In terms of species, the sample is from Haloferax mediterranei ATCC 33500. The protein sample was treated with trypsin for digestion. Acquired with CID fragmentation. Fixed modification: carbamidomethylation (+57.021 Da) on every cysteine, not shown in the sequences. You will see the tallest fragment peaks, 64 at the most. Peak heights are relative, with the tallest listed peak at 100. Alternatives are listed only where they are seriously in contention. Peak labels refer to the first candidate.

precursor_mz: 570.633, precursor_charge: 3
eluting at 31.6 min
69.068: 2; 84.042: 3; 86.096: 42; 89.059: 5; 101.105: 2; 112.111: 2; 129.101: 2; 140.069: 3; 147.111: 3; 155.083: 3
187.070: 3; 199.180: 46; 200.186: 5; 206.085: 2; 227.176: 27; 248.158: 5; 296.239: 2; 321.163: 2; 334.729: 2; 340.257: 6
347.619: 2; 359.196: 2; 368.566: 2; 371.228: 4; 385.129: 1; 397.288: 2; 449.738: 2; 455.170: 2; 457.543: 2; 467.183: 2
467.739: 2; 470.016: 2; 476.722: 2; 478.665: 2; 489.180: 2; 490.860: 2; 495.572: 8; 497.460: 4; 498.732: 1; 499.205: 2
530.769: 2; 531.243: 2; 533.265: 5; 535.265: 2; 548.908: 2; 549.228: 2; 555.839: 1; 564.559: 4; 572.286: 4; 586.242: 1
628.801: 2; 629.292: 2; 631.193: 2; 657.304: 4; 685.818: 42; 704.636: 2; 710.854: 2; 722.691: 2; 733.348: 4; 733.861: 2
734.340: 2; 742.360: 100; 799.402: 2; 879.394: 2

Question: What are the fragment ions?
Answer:
86.10  imm. L/I
129.10  y1-H2O
147.11  y1
187.07  internal GE
199.18  a2
227.18  b2
248.16  y2
340.26  b3
359.20  y3-H2O
397.29  b4
449.74  y7^2+
457.54  y13^3+
498.73  y8-NH3^2+
628.80  y11^2+
657.30  y12^2+
685.82  y13^2+
733.35  y14-H2O^2+
733.86  y14-NH3^2+
742.36  y6

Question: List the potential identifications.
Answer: LIIGGGEGDRHEVETK [secure, 99%]